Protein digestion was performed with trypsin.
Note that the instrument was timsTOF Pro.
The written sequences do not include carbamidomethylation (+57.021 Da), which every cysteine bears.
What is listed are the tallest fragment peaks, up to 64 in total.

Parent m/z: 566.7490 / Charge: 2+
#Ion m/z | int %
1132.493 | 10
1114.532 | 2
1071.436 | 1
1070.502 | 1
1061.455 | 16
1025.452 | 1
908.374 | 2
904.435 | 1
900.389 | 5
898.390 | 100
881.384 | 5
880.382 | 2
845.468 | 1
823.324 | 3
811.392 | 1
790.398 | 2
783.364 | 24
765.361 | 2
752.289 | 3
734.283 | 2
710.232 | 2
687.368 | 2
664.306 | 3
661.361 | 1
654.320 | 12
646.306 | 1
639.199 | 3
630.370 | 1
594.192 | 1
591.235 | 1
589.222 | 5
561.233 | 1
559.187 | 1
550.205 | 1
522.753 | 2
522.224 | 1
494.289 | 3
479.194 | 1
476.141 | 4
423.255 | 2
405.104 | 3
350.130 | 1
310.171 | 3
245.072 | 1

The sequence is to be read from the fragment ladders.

Given a precursor m/z of 566.7490 and a charge of 2+, the neutral mass equals 1131.483 Da.

The y series goes from the C-terminus, and its starting value is water plus a proton (19.018):
y2 310.171: +291.153 = tentatively K + Y, order unknown
y3 423.255: +113.084 = L/I
y4 494.289: +71.034 = A
y5 654.320: +160.031 = C(+57.02)
y6 783.364: +129.044 = E
y7 898.390: +115.026 = D
y8 1061.455: +163.065 = Y
Mass difference, last y ion to MH+: 71.04 = A

With a proton (1.007) as the starting point, the b ladder from the N-terminus reads:
b? 350.130: +349.123 = tentatively W + Y, order unknown
b? 639.199: +289.069 = tentatively C(+57.02) + E, order unknown
b? 710.232: +71.033 = A
b? 823.324: +113.092 = L/I
Final b -> MH+ less water: 291.16 = tentatively K + Y, order unknown

Result: AYDECAL<gap 291.153>, incomplete where a mass is shown. L = Leu or Ile.

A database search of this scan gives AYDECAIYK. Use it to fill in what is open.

291.153 Da is YK, whose residues add up to 291.158.
Calculated mass 1131.491 Da; observed 1131.483 Da.

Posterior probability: 0.99
Marked peaks:
y2: 310.171
y3: 423.255
y4: 494.289
y5: 654.320
y6: 783.364
y7: 898.390
y8: 1061.455
b3: 350.130
b5: 639.199
b6: 710.232
b7: 823.324
y6-H2O: 765.361
y7-H2O: 880.382
y8-H2O++: 522.224
int. DE: 245.072
int. DEC: 405.104
int. DECA: 476.141